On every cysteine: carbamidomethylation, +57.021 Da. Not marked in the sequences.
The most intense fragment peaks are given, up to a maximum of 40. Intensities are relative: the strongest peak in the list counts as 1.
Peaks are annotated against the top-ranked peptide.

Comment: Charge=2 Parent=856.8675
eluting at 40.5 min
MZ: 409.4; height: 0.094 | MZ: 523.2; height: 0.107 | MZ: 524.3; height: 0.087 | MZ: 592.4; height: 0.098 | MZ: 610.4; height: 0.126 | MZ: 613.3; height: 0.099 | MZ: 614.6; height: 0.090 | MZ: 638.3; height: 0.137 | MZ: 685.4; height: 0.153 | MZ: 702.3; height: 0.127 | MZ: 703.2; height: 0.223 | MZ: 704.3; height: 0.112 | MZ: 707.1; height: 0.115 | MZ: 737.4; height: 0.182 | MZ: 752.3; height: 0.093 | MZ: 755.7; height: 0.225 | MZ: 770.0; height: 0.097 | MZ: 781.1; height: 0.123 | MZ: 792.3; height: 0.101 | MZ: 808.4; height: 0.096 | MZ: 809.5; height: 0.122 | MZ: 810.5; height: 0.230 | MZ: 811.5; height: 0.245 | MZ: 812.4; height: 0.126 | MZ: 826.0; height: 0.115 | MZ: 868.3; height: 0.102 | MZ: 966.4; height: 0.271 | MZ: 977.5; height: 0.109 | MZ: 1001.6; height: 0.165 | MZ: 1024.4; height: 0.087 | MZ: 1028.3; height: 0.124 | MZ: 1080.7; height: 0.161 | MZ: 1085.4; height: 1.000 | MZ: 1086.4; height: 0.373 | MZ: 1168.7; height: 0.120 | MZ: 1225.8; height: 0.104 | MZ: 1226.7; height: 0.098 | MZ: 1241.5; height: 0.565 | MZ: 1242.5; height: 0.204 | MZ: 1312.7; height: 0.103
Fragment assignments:
523.2	y4
638.3	y5
737.4	y6
868.3	y7
1028.3	y8
1085.4	y9
1241.5	y11
685.4	b8
610.4	b7-18
1086.4	y9 13C
1242.5	y11 13C
Matches:
1) VGDTVGVGCMVDSCEK, probability 99%
Precursor error: -0.6 ppm
Share of listed intensity explained: 44%
Bonds covered: 7 of 15
Measured neutral mass: 1711.720 Da
Order taken from the database: V1-V5, G6-V7, S13-K16

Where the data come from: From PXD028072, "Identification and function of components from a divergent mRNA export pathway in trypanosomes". Source organism: Trypanosoma cruzi Dm28c. The sample: strain: Dm28c; genotype: wild type. For digestion, trypsin was used. Instrument | LTQ Orbitrap XL ETD. Fragment m/z values are accurate only to about 0.5.